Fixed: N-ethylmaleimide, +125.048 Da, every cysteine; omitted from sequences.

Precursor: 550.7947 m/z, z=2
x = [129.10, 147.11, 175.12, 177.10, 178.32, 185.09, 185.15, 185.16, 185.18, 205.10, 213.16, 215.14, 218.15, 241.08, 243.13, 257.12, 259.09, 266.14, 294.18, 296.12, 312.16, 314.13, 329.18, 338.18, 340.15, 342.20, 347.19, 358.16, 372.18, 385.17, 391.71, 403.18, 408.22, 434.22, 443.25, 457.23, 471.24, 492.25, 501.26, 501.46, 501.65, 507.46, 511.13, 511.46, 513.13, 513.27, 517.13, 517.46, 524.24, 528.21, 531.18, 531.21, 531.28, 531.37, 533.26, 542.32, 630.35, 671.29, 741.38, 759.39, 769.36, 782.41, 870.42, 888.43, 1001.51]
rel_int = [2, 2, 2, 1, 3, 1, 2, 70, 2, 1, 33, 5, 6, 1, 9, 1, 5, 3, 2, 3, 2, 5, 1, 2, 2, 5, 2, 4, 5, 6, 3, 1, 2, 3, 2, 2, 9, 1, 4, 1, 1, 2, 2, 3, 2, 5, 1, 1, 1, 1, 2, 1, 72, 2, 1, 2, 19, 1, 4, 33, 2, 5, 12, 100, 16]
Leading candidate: VLEEVPSEAK [99%]
Modifications: none
Formula: C48H81N11O18
Mass error: -1.1 ppm
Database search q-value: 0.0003
Protein match: 30S ribosomal protein S10 (FGENESH: predicted gene_9.434, A0A0K3CKL1)
Position in protein: 276-285
Taxon: Rhodotorula toruloides
Precursor neutral mass: 1099.575 Da
Peaks accounted for: 147.11 (y1), 218.15 (y2), 347.19 (y3), 434.22 (y4), 531.28 (y5), 266.14 (y5(2+)), 630.35 (y6), 759.39 (y7), 888.43 (y8), 1001.51 (y9), 501.26 (y9(2+)), 213.16 (b2), 342.20 (b3), 471.24 (b4), 129.10 (y1-18), 329.18 (y3-18), 513.27 (y5-18), 741.38 (y7-18), 870.42 (y8-18), 492.25 (y9-18(2+)), 185.16 (a2), 443.25 (a4), 185.09 (int PS), 215.14 (int LE-28), 241.08 (int EE-18), 243.13 (int LE), 259.09 (int EE), 296.12 (int PSE-18), 314.13 (int PSE), 340.15 (int EEV-18), 358.16 (int EEV), 372.18 (int LEE), 385.17 (int PSEA)

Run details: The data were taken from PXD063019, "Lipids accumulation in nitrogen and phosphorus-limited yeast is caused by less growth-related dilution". Species in the dataset: Yarrowia lipolytica and Rhodotorula toruloides. Proteins were cut into peptides with trypsin. Fragmented using HCD.